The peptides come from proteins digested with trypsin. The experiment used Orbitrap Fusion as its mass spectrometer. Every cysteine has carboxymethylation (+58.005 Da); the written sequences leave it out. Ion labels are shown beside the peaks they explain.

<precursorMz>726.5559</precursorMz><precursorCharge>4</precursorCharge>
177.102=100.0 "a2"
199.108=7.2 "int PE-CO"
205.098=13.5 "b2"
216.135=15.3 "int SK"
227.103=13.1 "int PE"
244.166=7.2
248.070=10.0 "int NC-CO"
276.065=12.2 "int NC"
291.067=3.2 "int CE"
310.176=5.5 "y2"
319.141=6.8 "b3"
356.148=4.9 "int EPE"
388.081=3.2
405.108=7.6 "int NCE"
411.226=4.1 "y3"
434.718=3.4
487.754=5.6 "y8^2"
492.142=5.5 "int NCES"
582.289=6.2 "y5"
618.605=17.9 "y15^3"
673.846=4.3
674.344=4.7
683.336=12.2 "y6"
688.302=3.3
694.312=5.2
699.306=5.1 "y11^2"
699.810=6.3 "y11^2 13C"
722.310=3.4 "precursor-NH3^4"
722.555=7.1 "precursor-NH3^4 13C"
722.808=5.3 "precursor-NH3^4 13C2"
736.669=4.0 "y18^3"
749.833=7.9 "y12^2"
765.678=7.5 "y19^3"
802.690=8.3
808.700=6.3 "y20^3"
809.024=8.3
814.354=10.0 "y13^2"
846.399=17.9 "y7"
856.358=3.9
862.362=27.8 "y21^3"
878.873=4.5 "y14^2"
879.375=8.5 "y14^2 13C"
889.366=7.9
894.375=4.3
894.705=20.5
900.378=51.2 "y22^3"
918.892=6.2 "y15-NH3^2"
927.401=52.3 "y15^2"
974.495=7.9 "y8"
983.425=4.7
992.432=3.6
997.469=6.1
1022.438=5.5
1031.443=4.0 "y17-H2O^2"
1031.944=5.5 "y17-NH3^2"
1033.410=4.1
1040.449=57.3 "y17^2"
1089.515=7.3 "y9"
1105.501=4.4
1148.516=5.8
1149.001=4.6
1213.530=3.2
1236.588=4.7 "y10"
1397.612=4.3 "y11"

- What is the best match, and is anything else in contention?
  GFNCESKPEPEETCFDKYTGNTYK
Assignment confidence: 0.99

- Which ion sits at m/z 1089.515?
  The ion y9 accounts for m/z 1089.515: the last 9 residues (DKYTGNTYK), charge 1+.